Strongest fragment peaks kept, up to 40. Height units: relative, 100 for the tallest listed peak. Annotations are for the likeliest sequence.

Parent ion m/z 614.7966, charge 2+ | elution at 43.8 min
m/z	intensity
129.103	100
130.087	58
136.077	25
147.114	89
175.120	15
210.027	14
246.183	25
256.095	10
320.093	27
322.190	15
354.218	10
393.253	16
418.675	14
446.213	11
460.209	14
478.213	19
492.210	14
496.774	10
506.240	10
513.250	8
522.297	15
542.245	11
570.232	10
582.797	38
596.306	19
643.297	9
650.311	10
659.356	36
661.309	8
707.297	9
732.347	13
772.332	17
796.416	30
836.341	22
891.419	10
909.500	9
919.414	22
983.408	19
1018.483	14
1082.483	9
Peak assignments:
147.11,y1 +K
246.18,y2 +V
393.25,y3 +F
522.30,y4 +E
659.36,y5 +H
796.42,y6 +H
909.50,y7 +L
320.09,b3 +GDM[Oxidation]
570.23,b5 +LH
707.30,b6 +H
836.34,b7 +E
418.68,b7^2
983.41,b8 +F
492.21,b8^2
1082.48,b9 +V
129.10,y1-18
130.09,y1-17
256.10,b3-64
506.24,b5-64
643.30,b6-64
919.41,b8-64
1018.48,b9-64
542.25,a5
582.80,prec-64^2
513.25,int. HEFV
Match: GDM[Oxidation]LHHEFVK
Assignment confidence: 99%
Mods: oxidation on M3
Explained intensity: 75%
Bonds covered: 7 of 9
Termini: one end was not made by the enzyme

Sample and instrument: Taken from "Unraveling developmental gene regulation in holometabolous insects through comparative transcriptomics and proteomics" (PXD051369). The analysed material came from Bombyx mori. Proteolysis was carried out with trypsin. The spectra come from Orbitrap Exploris 480, and fragmentation was by HCD.